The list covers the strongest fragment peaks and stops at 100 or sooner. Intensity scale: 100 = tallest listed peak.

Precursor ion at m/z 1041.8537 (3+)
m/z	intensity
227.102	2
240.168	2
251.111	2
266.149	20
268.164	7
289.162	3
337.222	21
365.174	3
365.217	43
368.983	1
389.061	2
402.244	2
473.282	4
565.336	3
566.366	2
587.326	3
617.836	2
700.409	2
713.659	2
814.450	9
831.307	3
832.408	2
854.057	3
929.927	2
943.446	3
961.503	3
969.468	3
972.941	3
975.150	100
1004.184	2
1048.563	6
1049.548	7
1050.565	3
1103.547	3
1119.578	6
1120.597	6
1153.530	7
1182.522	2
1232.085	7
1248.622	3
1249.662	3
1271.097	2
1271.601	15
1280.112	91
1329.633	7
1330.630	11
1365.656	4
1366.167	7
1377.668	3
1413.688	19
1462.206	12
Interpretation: TVPPAVPGVTFLSGGQSEEEASFNLNAINR with a sodium ion in place of a proton (+21.982 Da); the site is not settled (highly likely)
Taxon: Homo sapiens
Fragment matches: 266.149 -> internal PPA, 268.164 -> internal PAV, 289.162 -> y(2), 365.217 -> internal VPPA, 402.244 -> y(3), 473.282 -> y(4), 565.336 -> b(6), 587.326 -> y(5), 700.409 -> y(6), 814.450 -> y(7), 961.503 -> y(8), 972.941 -> y(18)++, 1048.563 -> y(9), 1119.578 -> y(10), 1153.530 -> y(21)++, 1248.622 -> y(11), 1271.097 -> y(24)-H2O++, 1271.601 -> y(24)-NH3++, 1280.112 -> y(24)++, 1329.633 -> y(25)++, 1377.668 -> y(12), 1413.688 -> y(27)++, 1462.206 -> y(28)++

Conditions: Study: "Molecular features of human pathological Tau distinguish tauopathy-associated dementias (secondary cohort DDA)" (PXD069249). The sample was prepared from Homo sapiens. Pathological Tau was isolated from post-mortem brain tissue of people with different tauopathies to find disease-specific molecular features. This subset compares progressive supranuclear palsy, corticobasal degeneration and Pick's disease in one brain region (Brodmann area 39). Experimental condition: material: brain tissue, Brodmann area 39; extract: sarkosyl-insoluble fraction; clinical group: Pick's disease. The enzyme used for digestion was trypsin. Spectra were acquired by HCD fragmentation; the instrument was Q Exactive HF.